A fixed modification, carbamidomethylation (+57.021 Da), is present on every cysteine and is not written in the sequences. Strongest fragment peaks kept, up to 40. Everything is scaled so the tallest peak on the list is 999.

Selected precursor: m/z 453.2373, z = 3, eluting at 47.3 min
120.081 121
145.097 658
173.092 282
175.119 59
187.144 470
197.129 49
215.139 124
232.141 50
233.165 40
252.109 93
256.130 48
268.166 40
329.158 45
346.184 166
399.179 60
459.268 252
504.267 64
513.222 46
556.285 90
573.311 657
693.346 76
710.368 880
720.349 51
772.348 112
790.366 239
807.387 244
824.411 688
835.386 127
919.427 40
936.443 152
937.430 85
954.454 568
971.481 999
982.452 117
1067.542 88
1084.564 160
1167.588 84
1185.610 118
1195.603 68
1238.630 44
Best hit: TATIFNHNINGR
How sure: 99%
Runners-up: nothing close
Theoretical neutral mass: 1356.6898 Da
Precursor mass error: +0.2 ppm
Bonds covered: 10 of 11
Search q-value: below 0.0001
Protein match: Cytosol aminopeptidase (g.23115, A0A1B6EK62)
Residues: 78-89
Observed mass: 1356.690 Da
Marked peaks:
120.081  F immonium
145.097  a2
173.092  b2
175.119  y1
187.144  int. TI-CO
197.129  int. TI-H2O
215.139  int. TI
232.141  y2
252.109  int. NH
256.130  b3-H2O
329.158  y3-NH3
346.184  y3
399.179  int. FNH
459.268  y4
513.222  int. FNHN
556.285  y5-NH3
573.311  y5
693.346  y6-NH3
710.368  y6
807.387  y7-NH3
824.411  y7
954.454  y8-NH3
971.481  y8
1067.542  y9-NH3
1084.564  y9
1185.610  y10
1238.630  y11-H2O

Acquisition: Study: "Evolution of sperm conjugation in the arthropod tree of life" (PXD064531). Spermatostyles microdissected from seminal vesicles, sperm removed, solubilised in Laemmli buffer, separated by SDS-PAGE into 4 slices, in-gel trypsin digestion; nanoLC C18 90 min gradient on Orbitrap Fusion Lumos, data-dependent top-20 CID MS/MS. Sample conditions: organism: Cuerna striata; material: spermatostyles (pooled from several males); extract: SDS-PAGE gel slice, in-gel tryptic digest; fraction: gel slice 3. Peptides were generated by digestion with trypsin. Analysis was carried out on Orbitrap Fusion Lumos.